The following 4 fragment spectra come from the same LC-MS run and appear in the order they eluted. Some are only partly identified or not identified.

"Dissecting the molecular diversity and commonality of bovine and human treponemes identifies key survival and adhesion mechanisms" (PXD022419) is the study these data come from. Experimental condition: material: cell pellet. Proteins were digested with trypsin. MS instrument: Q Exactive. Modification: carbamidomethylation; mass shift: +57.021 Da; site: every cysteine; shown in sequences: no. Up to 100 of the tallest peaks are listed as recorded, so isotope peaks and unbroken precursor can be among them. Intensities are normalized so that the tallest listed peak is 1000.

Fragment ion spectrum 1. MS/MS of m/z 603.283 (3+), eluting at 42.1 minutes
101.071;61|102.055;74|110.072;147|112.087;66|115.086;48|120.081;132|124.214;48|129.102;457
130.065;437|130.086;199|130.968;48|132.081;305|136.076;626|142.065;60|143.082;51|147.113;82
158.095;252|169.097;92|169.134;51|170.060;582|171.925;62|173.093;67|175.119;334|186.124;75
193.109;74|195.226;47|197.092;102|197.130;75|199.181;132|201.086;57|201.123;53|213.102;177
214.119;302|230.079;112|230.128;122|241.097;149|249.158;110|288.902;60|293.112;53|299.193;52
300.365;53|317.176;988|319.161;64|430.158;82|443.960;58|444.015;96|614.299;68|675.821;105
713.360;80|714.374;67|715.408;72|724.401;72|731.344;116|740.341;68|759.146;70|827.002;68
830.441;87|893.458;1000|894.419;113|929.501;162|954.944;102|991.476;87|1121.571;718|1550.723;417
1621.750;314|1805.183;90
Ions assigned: {"175.119": "y1 +R", "893.458": "y7", "1121.571": "y9 +ID", "675.821": "y11 2+ +ND", "740.341": "y12 2+ +E", "1550.723": "y13 +A", "1621.750": "y14 +A", "158.095": "y1-NH3", "614.299": "y5-NH3", "713.360": "y6-NH3", "731.344": "y12-H2O 2+", "230.128": "a2", "430.158": "AEND internal", "102.055": "imm E", "112.087": "imm R-NH3", "136.076": "imm Y"}
Top candidate: WAAENDIDYVGENRR (95%)
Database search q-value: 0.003; Observed mass: 1806.827 Da; Order not shown by the fragments: N5-D6, I7-D8, Y9-R14

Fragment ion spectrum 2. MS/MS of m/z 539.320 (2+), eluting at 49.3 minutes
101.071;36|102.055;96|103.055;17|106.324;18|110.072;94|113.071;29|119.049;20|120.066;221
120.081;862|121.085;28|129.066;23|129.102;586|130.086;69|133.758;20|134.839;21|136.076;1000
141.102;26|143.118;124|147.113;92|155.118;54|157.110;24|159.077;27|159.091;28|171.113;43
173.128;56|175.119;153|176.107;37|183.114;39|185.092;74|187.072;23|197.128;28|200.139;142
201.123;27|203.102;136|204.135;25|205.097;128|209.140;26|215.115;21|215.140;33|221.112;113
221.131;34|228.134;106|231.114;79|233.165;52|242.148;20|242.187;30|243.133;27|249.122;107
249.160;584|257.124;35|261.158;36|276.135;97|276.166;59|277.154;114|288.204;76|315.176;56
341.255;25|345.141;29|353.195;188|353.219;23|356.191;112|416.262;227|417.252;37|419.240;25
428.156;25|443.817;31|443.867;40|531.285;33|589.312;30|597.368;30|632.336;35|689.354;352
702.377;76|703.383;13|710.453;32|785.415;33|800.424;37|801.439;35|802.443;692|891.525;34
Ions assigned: {"120.066": "y1 +T", "221.112": "y2 +T", "242.187": "b2 +IK", "341.255": "b3 +V", "597.368": "b5 +QQ", "710.453": "b6 +I", "102.055": "y1-H2O", "203.102": "y2-H2O", "101.071": "imm Q", "120.081": "imm F", "121.085": "imm F isotope"}
Top candidate: IKVQQIFTT (75%)
Observed mass: 1076.625 Da

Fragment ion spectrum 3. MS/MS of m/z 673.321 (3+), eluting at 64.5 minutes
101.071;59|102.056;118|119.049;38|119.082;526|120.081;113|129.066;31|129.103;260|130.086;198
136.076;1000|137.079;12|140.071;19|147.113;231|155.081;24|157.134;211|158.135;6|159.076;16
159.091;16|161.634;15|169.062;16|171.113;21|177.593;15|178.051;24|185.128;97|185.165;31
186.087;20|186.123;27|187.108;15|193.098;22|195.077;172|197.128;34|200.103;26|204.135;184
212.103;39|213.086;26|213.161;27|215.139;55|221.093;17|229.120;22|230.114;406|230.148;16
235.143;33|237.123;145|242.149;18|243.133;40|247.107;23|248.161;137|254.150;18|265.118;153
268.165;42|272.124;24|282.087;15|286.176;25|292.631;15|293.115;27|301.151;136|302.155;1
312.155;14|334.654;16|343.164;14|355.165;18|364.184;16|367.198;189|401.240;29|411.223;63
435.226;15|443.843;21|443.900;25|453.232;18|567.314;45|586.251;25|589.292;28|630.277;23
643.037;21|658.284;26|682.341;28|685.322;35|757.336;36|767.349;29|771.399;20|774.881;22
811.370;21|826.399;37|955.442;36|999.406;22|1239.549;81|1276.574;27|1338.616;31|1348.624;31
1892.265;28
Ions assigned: none
Top candidate: no reliable match
Observed mass: 2016.941 Da

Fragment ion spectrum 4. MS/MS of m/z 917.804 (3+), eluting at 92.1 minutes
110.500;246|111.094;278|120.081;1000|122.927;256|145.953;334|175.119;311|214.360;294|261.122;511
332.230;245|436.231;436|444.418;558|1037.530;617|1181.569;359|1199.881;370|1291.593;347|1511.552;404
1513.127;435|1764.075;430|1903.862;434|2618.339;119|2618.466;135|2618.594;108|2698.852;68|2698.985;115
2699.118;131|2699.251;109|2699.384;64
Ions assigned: none
Top candidate: no reliable match
Observed mass: 2750.390 Da